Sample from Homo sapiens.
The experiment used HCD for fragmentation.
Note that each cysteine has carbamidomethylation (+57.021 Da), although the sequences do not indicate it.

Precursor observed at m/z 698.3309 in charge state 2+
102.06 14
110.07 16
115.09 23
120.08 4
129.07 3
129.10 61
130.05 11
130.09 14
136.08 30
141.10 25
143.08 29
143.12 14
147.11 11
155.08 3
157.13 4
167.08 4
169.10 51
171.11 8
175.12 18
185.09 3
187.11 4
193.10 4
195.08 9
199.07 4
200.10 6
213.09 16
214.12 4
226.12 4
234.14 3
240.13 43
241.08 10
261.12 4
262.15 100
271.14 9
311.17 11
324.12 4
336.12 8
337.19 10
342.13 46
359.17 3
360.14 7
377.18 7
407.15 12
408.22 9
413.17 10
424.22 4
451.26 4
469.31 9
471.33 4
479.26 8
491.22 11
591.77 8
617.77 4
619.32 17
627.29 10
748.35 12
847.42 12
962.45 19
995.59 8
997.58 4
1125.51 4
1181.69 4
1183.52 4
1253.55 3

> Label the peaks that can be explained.
* 102.06 = imm. E
* 115.09 = a2
* 136.08 = imm. Y
* 143.08 = b2
* 175.12 = y1
* 200.10 = internal-AAG
* 214.12 = b3
* 262.15 = y2
* 271.14 = b4
* 336.12 = internal-GYD
* 359.17 = y3-H2O
* 377.18 = y3
* 407.15 = internal-AGYD
* 424.22 = y7 2+
* 491.22 = y4
* 591.77 = y10 2+
* 619.32 = y5
* 627.29 = y11 2+
* 748.35 = y6
* 847.42 = y7
* 962.45 = y8
* 1125.51 = y9

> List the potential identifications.
1. AAAGYDVEKNN(+0.98)SR, probability 98%

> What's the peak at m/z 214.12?
m/z: 214.12 | Ion: b3 | Description: the first 3 residues (AAA), charge 1+

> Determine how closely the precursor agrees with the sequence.
From the calculated m/z, 698.3286, an error of +3.3 ppm follows.

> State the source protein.
Histone H1.4 (H1-4, P10412), residues 67 to 79 (other genes whose proteins hold it: 4).